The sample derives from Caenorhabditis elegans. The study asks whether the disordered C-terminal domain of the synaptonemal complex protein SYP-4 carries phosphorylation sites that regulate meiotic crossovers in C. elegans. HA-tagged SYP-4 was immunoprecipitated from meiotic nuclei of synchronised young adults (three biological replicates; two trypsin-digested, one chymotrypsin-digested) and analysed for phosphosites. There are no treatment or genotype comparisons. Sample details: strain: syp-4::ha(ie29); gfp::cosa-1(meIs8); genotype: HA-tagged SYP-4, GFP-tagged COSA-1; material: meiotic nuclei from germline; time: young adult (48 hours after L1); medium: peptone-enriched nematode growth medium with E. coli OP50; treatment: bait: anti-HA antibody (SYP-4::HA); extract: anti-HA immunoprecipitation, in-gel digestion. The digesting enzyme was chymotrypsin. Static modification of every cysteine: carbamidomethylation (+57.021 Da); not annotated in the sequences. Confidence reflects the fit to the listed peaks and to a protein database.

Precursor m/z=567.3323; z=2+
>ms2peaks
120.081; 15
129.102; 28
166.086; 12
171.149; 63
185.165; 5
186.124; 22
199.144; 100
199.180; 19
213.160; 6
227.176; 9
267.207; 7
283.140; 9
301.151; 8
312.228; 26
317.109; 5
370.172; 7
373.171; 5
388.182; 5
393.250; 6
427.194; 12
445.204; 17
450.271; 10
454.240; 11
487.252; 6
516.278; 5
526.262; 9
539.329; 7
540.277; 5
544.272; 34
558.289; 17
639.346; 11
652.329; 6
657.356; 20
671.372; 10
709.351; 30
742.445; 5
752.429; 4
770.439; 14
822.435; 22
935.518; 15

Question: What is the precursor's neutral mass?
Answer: Multiplying (m/z − 1.00728) by 2 gives a neutral mass of 1132.650 Da.

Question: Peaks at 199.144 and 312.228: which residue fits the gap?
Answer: The distance between the peaks is 113.084, which fits the residue mass of leucine or isoleucine (L/I), 113.084.

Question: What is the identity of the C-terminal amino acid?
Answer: Phenylalanine, i.e. F.

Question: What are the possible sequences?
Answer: VVILGSDGKVF, 99%

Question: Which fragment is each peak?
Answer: imm. F = 120.081, y1 = 166.086, a2 = 171.149, int(VI-CO) = 185.165, int(GK) = 186.124, b2 = 199.144, int(IL-CO) = 199.180, int(VI) = 213.160, int(IL) = 227.176, int(DGK) = 301.151, b3 = 312.228, int(GSDG) = 317.109, int(LGSD) = 373.171, int(SDGK) = 388.182, y3 = 393.250, y4 = 450.271, y6 = 652.329, y7 = 709.351, y8 = 822.435, y9 = 935.518

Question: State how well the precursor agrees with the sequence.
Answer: Error +0.7 ppm vs. calculated m/z 567.3319.

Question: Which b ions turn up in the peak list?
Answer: b2 and b3.

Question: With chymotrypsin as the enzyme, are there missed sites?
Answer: Cleavage was missed after L4, for a total of 1.